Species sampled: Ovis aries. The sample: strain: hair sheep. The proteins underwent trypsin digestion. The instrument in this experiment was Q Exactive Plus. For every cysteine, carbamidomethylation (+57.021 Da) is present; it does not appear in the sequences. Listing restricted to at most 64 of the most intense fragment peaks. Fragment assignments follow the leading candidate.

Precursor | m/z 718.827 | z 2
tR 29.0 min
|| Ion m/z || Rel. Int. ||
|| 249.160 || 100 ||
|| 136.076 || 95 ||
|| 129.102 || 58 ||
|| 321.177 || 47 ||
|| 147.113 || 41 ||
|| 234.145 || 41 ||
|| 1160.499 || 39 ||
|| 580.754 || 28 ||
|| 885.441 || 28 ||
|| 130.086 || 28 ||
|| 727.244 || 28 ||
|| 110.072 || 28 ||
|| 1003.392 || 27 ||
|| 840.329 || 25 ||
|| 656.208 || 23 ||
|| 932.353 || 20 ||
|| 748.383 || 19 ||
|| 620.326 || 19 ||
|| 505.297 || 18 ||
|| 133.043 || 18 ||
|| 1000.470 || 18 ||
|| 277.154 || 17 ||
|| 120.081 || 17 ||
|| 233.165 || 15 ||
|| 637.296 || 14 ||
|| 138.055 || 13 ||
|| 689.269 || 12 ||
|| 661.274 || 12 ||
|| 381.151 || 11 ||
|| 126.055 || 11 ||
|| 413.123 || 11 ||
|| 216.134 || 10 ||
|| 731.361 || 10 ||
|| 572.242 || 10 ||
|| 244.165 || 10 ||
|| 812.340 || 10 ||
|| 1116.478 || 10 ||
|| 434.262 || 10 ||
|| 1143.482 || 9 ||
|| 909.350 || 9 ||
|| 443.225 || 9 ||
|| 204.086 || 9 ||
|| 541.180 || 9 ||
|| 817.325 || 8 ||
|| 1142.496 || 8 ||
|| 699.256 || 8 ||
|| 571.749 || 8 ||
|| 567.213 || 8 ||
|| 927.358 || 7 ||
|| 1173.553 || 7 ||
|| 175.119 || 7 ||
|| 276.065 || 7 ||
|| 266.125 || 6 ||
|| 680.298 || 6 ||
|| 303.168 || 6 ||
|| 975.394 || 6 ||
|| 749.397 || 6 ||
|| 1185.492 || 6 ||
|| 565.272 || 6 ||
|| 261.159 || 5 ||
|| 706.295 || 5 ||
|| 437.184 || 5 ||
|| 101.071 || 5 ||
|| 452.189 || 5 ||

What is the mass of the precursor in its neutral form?
1435.639 Da, from (m/z − 1.00728) × 2.

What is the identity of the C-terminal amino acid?
K, that is, lysine.

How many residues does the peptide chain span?
Residues: 12.

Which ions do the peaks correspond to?
y1+ at 147.113; y2+ at 234.145; y3+ at 321.177; y4+ at 434.262; y5+ at 505.297; y6+ at 620.326; y7+ at 748.383; y8+ at 885.441; y8++ at 443.225; y9+ at 1000.470; y10+ at 1160.499; y10++ at 580.754; y11++ at 637.296; b2+ at 277.154; b3+ at 437.184; b5+ at 689.269; b6+ at 817.325; b7+ at 932.353; b8+ at 1003.392; b9+ at 1116.478; y1-H2O+ at 129.102; y1-NH3+ at 130.086; y2-H2O+ at 216.134; y3-H2O+ at 303.168; y7-NH3+ at 731.361; y10-H2O+ at 1142.496; y10-NH3+ at 1143.482; y10-H2O++ at 571.749; y10-NH3++ at 572.242; b10-H2O+ at 1185.492; a2+ at 249.160; a5+ at 661.274; a8+ at 975.394; internal-HQ at 266.125; internal-CD at 276.065; internal-DHQ at 381.151; internal-CDH at 413.123; internal-HQDA at 452.189; internal-CDHQ at 541.180; Imm-Q at 101.071; Imm-H at 110.072; Imm-C(cam) at 133.043; Imm-Y at 136.076

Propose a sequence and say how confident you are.
YICDHQDALSSK, probability 99%

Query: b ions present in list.
b2, b3, b5, b6, b7, b8 and b9.

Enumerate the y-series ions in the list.
y1, y2, y3, y4, y5, y6, y7, y8, y9, y10 and y11.

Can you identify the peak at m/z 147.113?
m/z 147.113 is assigned as y1+, that is, the last residue (K), charge 1+.

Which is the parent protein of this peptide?
Albumin (ALB, P14639), residues 286 to 297 (other genes whose proteins hold it: 1).